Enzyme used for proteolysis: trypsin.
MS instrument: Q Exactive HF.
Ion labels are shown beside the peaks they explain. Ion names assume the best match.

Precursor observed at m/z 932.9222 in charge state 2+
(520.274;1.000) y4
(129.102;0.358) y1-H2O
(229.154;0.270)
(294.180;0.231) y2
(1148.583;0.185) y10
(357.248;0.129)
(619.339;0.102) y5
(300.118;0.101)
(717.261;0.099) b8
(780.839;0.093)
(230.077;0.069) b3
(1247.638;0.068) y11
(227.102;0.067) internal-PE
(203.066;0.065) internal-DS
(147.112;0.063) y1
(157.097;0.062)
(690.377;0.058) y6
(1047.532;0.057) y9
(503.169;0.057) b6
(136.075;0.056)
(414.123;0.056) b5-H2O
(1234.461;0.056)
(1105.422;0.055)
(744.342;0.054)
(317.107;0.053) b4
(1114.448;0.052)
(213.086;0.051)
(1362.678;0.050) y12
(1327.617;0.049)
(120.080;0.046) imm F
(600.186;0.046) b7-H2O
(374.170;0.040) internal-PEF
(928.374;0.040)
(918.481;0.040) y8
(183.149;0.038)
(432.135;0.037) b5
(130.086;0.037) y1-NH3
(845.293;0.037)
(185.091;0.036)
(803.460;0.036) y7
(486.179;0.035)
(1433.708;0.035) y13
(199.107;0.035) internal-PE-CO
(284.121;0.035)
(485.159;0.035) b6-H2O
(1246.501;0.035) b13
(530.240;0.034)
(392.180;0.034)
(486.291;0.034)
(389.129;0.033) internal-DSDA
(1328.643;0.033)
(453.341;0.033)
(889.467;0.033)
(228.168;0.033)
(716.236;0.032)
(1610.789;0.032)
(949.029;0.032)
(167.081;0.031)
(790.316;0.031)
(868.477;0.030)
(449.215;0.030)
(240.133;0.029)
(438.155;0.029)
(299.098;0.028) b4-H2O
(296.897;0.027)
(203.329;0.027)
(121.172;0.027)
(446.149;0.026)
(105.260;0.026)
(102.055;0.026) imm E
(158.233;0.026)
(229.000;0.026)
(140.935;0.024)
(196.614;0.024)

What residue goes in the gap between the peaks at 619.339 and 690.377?
That is a gap of 71.038, so it matches alanine (A) (residue mass 71.037).

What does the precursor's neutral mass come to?
The calculation (m/z − 1.00728) × 2 returns 1863.830 Da.

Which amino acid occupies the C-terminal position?
K (lysine).

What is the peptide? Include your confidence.
GGDSDADVTEDLAVPEFK (confidence 99%)